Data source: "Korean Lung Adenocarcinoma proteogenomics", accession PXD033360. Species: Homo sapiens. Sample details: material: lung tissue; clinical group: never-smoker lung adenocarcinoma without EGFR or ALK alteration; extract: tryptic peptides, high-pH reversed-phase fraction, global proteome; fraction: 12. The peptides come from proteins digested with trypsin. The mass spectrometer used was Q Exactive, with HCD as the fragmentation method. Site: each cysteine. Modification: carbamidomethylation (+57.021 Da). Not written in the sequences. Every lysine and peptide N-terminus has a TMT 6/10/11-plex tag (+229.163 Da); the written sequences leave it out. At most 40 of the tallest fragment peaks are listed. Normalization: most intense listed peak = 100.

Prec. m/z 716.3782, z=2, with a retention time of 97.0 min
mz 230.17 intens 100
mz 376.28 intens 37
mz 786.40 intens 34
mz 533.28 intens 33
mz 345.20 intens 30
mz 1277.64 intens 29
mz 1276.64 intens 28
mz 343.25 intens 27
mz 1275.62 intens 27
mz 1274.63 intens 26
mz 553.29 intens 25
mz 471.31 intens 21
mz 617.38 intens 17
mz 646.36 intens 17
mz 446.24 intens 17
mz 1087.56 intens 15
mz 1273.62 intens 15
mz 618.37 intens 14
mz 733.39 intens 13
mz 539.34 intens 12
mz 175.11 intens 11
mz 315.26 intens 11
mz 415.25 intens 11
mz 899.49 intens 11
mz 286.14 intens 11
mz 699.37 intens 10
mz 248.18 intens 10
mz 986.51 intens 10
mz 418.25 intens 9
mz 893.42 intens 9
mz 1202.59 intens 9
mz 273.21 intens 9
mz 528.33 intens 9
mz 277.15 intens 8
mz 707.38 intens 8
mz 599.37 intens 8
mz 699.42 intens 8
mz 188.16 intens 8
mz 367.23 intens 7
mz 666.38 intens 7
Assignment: DTSISCYK
Match probability: 99%
PTMs: only the fixed ones
Calculated mass: 1430.7481 Da
Backbone bonds with an ion: 7 of 7
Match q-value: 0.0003
Source protein: Fermitin family homolog 2 (FERMT2, Q96AC1)
Residues whose order the peaks leave open: none
Interpreted peaks: 230.17 -> intact tag | 345.20 -> b1 | 376.28 -> y1 | 418.25 -> a2 | 446.24 -> b2 | 533.28 -> b3 | 539.34 -> y2 | 618.37 -> a4 | 646.36 -> b4 | 699.37 -> y3 | 733.39 -> b5 | 786.40 -> y4 | 893.42 -> b6 | 899.49 -> y5 | 986.51 -> y6 | 1087.56 -> y7